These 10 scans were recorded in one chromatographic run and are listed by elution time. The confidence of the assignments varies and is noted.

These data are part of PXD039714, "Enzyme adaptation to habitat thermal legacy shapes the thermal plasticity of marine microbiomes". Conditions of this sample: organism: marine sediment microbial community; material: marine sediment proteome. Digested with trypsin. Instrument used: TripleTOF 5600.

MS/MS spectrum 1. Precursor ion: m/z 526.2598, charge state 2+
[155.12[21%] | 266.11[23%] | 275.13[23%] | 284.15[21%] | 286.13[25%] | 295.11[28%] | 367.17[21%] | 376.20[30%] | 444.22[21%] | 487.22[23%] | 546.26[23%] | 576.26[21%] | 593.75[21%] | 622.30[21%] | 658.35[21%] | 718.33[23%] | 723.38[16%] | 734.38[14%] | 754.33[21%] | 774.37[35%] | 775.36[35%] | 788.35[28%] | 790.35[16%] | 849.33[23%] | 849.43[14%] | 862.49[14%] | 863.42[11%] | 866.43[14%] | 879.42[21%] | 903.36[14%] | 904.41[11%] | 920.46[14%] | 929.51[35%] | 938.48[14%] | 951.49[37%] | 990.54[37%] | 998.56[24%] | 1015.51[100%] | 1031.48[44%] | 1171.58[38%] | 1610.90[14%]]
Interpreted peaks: no ion series assigned
Peptide: no reliable match
Neutral mass: 1050.505 Da

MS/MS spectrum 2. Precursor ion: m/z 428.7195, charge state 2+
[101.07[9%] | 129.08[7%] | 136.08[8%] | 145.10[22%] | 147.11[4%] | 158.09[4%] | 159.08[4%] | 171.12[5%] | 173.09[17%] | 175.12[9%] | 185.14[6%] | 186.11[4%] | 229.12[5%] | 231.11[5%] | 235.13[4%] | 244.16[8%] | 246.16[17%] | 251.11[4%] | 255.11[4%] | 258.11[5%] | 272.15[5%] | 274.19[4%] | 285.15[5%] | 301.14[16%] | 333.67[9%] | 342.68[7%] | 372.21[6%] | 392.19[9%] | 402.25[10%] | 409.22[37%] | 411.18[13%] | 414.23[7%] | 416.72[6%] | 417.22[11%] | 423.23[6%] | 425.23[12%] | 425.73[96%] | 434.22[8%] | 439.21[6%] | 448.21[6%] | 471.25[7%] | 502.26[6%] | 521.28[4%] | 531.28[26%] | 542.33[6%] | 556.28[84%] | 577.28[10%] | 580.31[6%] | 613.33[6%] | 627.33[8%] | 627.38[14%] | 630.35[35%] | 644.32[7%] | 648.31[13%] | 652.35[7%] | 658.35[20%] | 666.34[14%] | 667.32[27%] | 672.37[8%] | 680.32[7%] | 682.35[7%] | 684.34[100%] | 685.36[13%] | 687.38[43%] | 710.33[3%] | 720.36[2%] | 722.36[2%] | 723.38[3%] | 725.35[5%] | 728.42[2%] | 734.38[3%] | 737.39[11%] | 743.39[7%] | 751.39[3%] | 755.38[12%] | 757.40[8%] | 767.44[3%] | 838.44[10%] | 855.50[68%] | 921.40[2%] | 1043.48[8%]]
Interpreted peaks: y1 175.12 | y2 246.16 | y3 409.22 | y4 556.28 | y5 684.34 | y5(2+) 342.68 | y6 755.38 | b2 173.09 | b4 448.21 | y1-NH3 158.09 | y3-NH3 392.19 | y5-NH3 667.32 | a2 145.10 | immonium Q 101.07 | immonium Y 136.08
Peptide: TAQFYAR
Confidence: good
Formula: C39H57N11O11 | Neutral mass: 855.424 Da

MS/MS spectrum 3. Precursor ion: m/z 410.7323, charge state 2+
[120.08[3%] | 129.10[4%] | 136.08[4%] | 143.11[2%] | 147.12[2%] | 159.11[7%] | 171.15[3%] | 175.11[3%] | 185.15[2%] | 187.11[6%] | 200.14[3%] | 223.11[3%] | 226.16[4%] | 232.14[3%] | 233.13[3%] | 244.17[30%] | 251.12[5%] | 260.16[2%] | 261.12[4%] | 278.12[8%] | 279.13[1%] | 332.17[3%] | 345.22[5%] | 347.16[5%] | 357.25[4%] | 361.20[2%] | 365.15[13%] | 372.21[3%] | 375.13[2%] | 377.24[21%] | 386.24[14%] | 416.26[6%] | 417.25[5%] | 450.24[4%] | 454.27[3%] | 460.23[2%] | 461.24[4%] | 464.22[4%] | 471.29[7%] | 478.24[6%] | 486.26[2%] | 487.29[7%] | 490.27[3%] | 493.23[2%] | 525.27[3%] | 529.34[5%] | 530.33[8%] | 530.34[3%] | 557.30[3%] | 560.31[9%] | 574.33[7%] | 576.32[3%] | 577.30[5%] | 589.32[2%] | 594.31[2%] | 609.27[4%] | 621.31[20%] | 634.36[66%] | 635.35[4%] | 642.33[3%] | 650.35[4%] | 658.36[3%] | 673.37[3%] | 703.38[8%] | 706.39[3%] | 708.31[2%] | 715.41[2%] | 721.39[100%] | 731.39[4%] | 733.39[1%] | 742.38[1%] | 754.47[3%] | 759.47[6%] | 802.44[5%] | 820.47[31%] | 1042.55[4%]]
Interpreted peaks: y2 244.17 | y3 357.25 | y4 471.29 | y5 634.36 | y6 721.39 | y6(2+) 361.20 | b2 187.11 | b4 464.22 | b5 577.30 | y1-H2O 129.10 | y2-H2O 226.16 | y4-NH3 454.27 | y6-H2O 703.38 | a2 159.11 | parent 820.47 | internal YN 278.12 | internal SYN 365.15 | immonium Y 136.08
Peptide: VSYNIPK
Confidence: good
Formula: C38H61N9O11 | Neutral mass: 819.450 Da

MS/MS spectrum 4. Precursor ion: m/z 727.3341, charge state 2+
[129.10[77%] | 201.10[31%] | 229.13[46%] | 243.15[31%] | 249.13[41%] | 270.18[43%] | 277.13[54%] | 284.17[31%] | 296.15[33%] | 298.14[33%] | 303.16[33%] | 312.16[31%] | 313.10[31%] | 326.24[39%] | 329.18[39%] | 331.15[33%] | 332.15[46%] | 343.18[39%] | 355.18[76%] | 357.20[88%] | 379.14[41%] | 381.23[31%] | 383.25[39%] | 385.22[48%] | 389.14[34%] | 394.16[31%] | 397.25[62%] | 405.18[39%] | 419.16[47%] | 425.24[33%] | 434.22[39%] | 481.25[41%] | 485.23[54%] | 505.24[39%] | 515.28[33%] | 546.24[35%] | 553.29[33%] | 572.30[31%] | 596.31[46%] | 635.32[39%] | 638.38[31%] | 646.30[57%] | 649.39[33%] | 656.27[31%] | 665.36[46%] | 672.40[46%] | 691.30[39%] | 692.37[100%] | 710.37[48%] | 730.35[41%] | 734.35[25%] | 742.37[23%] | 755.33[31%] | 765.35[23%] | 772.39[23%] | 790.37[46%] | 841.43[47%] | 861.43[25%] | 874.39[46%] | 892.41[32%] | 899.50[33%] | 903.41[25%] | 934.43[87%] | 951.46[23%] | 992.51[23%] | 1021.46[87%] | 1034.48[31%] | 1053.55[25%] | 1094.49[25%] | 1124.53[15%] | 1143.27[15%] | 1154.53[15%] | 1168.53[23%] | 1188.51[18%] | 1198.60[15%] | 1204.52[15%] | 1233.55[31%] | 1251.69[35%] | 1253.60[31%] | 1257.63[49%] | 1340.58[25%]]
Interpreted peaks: y5 505.24 | y7 691.30 | y8 790.37 | y10 934.43 | y11 1021.46 | y12 1168.53 | y14 1340.58 | y3-H2O 343.18 | b13-H2O 1204.52
Peptide: LDGFSGSVADSGEGR
Confidence: good
Formula: C59H92N18O25 | Neutral mass: 1452.654 Da

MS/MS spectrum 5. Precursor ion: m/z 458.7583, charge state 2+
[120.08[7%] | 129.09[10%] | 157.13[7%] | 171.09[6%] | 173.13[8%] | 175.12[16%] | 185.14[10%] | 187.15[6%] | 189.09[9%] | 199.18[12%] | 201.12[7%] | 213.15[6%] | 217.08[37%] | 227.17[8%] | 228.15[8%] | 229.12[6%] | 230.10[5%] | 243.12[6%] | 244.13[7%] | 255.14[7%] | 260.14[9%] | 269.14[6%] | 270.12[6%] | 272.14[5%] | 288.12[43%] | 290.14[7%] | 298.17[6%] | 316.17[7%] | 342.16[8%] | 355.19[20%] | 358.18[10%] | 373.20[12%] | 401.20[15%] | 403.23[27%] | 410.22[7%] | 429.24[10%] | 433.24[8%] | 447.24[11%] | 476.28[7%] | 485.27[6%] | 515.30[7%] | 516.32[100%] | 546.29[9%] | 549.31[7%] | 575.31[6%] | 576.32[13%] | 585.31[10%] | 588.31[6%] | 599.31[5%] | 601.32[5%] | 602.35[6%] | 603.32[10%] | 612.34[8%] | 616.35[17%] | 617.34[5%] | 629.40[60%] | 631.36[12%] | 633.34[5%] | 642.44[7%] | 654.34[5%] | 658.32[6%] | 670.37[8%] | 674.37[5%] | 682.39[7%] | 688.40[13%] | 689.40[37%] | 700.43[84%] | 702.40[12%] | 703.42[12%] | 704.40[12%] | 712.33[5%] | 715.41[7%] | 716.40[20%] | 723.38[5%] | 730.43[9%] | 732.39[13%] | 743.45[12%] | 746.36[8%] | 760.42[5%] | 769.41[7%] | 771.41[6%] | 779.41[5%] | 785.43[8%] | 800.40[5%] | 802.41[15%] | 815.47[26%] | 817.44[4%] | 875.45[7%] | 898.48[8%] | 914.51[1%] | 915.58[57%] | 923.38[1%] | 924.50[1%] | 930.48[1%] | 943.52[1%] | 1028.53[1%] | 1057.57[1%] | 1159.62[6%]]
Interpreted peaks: y1 175.12 | y2 290.14 | y3 403.23 | y4 516.32 | y5 629.40 | y6 700.43 | y7 815.47 | b2 217.08 | b3 288.12 | b4 401.20 | a2 189.09
Peptide: TDAILIDR
Confidence: firm
Formula: C39H69N11O14 | Neutral mass: 915.502 Da

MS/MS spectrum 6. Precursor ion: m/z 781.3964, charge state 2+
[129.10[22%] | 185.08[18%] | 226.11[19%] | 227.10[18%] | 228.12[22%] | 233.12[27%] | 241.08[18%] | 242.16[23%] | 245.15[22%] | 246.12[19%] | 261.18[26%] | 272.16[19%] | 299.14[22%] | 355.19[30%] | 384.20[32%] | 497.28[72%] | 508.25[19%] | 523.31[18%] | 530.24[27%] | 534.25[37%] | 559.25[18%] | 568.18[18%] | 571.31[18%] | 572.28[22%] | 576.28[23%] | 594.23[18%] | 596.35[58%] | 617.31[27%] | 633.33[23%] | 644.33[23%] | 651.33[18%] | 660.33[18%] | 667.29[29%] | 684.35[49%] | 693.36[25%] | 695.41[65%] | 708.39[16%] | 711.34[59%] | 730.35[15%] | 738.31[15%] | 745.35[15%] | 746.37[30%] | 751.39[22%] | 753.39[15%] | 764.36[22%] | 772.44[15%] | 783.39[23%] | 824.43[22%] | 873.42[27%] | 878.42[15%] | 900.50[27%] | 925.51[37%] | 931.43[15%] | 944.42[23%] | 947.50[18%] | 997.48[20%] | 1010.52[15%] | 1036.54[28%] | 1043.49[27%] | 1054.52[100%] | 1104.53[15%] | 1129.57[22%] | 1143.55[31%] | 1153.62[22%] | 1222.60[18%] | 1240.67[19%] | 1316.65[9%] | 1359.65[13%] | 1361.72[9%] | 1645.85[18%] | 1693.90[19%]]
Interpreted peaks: y4 497.28 | y5 596.35 | y6 695.41 | y8 925.51 | y10 1153.62 | y11 1240.67 | b5 508.25 | y9-H2O 1036.54
Peptide: YSASVETEVVPQPR
Confidence: good
Formula: C68H108N18O24 | Neutral mass: 1560.778 Da

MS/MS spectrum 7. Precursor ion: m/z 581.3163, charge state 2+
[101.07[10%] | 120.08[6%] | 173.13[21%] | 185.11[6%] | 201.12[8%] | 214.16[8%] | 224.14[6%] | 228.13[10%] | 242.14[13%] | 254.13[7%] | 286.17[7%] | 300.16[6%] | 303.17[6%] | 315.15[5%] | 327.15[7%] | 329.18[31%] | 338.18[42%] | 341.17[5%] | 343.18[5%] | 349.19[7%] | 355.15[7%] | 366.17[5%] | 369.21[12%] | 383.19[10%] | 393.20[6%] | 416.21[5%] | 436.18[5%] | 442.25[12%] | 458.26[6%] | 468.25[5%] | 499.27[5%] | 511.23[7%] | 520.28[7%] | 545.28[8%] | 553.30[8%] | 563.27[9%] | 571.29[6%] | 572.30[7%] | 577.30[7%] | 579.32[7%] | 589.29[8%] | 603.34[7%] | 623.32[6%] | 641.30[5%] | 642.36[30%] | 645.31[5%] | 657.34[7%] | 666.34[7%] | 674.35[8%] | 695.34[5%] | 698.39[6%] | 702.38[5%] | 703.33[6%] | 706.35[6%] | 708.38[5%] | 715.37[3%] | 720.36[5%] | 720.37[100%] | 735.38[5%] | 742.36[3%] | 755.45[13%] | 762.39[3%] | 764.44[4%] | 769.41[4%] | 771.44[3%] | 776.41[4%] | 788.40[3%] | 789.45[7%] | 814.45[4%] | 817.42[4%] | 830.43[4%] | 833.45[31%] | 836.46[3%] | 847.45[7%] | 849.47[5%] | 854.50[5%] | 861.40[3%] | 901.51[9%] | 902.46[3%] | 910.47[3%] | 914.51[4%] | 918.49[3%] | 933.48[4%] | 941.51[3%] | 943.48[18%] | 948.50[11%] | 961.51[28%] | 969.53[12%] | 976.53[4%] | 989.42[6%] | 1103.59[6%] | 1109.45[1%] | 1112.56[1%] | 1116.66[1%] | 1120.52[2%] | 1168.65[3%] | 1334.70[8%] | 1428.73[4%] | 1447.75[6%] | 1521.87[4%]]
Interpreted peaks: y2 338.18 | y5 623.32 | y6 720.37 | y7 833.45 | y8 961.51 | b2 201.12 | b3 329.18 | y3-NH3 436.18 | y6-NH3 703.33 | y8-H2O 943.48 | b6-NH3 579.32 | a2 173.13 | parent-H2O(2+) 572.30 | internal PGID 383.19 | immonium Q 101.07
Peptide: TVQLPGIDYR
Confidence: tentative
Other contenders: TVQLPGLDYR [tentative]
Neutral mass: 1160.618 Da

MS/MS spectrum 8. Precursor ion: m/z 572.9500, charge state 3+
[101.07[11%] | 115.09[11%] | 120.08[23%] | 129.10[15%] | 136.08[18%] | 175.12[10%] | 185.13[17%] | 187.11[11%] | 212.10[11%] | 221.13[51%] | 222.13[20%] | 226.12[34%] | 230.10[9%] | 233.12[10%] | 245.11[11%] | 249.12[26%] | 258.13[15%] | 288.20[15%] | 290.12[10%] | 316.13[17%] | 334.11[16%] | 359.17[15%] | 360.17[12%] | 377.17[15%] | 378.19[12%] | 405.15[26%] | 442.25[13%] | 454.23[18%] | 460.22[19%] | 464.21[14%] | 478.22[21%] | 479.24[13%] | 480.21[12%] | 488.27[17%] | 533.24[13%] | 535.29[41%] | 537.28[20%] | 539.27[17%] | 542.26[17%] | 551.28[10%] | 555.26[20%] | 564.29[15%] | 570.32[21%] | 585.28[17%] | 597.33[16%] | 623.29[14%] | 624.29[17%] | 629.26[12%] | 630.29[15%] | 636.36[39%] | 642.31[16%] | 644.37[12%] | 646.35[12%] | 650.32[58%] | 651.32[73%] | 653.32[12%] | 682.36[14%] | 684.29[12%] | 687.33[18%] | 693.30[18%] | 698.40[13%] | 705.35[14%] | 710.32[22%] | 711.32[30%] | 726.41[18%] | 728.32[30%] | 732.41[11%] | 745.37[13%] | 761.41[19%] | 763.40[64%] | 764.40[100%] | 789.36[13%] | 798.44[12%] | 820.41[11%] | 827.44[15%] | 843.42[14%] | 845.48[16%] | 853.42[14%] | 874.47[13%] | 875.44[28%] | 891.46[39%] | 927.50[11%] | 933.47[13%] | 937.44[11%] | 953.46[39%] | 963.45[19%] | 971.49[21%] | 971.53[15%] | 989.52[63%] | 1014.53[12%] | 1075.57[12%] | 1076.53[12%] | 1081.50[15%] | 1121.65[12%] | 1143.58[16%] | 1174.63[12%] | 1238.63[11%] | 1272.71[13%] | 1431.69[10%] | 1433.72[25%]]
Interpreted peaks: no ion series assigned
Peptide: no reliable match
Neutral mass: 1715.828 Da

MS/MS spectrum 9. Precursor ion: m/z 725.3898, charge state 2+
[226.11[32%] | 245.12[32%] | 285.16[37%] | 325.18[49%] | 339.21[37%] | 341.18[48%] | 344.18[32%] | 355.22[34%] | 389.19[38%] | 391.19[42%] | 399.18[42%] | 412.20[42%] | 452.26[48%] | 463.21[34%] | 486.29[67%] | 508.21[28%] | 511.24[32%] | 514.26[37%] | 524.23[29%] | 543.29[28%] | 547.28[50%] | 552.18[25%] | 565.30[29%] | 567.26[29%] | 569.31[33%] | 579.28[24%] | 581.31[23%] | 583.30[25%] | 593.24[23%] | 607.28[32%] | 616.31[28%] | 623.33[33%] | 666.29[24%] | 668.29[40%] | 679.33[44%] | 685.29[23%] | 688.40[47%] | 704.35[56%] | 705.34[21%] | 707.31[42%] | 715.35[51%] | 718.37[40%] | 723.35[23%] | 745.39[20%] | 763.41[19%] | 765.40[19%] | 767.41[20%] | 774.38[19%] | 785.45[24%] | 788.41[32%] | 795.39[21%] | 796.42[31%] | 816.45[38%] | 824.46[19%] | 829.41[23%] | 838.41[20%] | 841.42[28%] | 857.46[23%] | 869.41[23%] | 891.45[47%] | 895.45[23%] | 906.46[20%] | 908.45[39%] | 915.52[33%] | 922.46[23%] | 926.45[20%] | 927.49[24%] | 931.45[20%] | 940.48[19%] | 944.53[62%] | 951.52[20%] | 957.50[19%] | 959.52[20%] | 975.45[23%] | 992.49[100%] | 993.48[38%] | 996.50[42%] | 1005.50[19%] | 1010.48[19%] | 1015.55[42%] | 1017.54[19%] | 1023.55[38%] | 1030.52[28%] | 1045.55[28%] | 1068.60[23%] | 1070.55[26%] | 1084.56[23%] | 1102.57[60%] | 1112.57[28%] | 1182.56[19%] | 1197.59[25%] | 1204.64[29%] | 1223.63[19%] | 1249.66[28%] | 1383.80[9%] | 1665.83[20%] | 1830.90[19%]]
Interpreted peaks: y3 391.19 | y6 688.40 | y7 816.45 | y8 944.53 | y9 1015.55 | y10 1102.57 | y11 1249.66 | y8-NH3 927.49 | y10-H2O 1084.56 | y10-NH3(2+) 543.29 | b6-H2O 616.31
Peptide: SLFSAQQALITDR
Confidence: good
Formula: C63H104N18O21 | Neutral mass: 1448.765 Da

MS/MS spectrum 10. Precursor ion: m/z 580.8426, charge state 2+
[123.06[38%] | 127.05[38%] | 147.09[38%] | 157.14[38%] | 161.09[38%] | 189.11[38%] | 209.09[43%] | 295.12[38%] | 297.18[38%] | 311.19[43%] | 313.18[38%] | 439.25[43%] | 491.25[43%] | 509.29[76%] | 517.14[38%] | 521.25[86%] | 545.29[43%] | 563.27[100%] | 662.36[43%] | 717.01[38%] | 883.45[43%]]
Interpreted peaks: no ion series assigned
Peptide: no confident match
Neutral mass: 1159.671 Da